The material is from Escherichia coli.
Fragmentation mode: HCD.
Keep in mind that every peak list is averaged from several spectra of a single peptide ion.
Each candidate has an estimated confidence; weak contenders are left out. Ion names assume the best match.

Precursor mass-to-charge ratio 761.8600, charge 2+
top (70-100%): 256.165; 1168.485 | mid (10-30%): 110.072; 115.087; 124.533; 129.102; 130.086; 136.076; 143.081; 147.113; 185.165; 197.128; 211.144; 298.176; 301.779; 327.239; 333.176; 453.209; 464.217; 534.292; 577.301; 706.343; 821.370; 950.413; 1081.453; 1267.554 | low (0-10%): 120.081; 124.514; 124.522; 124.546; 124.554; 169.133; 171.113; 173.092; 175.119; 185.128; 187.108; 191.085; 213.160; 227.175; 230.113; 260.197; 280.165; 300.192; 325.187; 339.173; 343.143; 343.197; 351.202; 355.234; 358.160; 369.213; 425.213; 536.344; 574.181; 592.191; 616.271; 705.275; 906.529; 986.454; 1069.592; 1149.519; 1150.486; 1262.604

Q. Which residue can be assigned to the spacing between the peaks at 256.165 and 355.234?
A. A gap of 99.069 fits valine (V), residue mass 99.068.

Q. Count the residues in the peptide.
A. Residue count: 14.

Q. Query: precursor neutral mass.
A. It is 1521.705 Da, since (m/z − 1.00728) × 2 gives that value.

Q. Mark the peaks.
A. y1 = 147.113 | y3 = 333.176 | y4 = 464.217 | y5 = 577.301 | y6 = 706.343 | y7 = 821.370 | y8 = 950.413 | y9 = 1081.453 | y10 = 1168.485 | y11 = 1267.554 | b2 = 143.081 | b3 = 256.165 | b4 = 355.234 | y1-H2O = 129.102 | y1-NH3 = 130.086 | a2 = 115.087 | a4 = 327.239 | internal AL = 185.128 | internal LV-CO = 185.165 | internal VS = 187.108 | internal LV = 213.160 | internal LVS = 300.192 | internal DEL = 358.160

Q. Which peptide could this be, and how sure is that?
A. AALVSMEDELMGEK
Estimated confidence: 99%
Competing matches: n/a

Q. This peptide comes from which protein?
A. Enterobactin synthase component E (entE, P10378), residues 460 to 473.

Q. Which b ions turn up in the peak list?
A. b2, b3 and b4.

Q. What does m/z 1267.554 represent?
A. m/z 1267.554 is identified as y11, representing the last 11 residues (VSMEDELMGEK), charge 1+.